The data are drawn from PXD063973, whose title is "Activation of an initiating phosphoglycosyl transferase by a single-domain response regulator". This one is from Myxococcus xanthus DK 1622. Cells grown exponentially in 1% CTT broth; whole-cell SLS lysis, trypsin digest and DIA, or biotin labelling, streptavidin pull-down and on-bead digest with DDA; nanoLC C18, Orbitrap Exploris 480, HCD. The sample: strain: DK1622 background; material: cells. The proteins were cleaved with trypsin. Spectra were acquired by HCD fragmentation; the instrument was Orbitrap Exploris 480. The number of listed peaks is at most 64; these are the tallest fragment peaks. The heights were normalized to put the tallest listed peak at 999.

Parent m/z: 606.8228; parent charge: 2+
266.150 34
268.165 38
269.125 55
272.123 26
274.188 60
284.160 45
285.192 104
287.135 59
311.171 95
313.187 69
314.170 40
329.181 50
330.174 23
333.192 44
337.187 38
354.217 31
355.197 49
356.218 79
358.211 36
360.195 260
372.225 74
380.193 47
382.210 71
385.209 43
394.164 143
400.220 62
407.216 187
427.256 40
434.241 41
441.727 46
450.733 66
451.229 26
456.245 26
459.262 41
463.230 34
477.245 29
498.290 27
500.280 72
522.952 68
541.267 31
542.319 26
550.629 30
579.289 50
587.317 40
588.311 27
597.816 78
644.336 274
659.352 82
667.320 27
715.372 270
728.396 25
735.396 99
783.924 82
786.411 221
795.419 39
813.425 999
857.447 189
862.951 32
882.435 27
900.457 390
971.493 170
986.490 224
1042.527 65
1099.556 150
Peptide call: LGAASPGPQTWK
Assignment confidence: very strong
Mods: none
Calculated mass: 1211.6299 Da
Error: +1.0 ppm
Matched intensity: 48%
Cleavages seen: 8 of 11
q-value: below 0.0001
Source protein: Aminopeptidase (MXAN_7158, Q1CWF2)
Residues: 518-529
Organism: Myxococcus xanthus
Measured neutral mass: 1211.631 Da
What each peak is:
333.192 → y2
434.241 → y3
659.352 → y5
813.425 → y7
407.216 → y7++
900.457 → y8
450.733 → y8++
971.493 → y9
1042.527 → y10
1099.556 → y11
313.187 → b4
400.220 → b5
795.419 → y7-H2O
441.727 → y8-H2O++
477.245 → y9-H2O++
382.210 → b5-H2O
285.192 → a4
372.225 → a5
597.816 → prec-H2O++
287.135 → internal-GAAS
380.193 → internal-PGPQ
667.320 → internal-PGPQTW